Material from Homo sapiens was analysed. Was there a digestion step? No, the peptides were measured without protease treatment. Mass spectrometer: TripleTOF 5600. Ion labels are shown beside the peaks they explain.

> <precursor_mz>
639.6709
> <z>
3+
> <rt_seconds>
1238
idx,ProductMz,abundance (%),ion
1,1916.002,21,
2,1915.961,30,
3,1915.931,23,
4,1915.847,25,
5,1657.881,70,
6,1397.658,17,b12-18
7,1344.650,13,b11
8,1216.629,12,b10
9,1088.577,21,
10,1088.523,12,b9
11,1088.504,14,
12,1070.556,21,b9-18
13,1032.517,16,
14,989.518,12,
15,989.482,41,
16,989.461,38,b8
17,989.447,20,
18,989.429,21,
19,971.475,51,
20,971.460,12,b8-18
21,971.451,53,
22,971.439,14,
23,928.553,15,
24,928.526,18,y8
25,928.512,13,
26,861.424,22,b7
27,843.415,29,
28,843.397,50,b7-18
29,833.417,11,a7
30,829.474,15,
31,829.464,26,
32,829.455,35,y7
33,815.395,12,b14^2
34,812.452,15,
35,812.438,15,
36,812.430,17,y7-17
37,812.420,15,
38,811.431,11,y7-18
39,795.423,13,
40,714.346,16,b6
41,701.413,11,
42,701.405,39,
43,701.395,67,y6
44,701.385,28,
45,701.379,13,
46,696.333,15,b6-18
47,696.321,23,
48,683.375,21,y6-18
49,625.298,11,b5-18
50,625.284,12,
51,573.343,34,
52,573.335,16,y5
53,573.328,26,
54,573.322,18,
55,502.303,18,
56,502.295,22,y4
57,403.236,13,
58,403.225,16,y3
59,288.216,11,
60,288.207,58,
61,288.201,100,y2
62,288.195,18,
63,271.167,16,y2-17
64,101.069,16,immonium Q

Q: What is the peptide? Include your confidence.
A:
- EEDLRAFQVQQAVDLR: 99%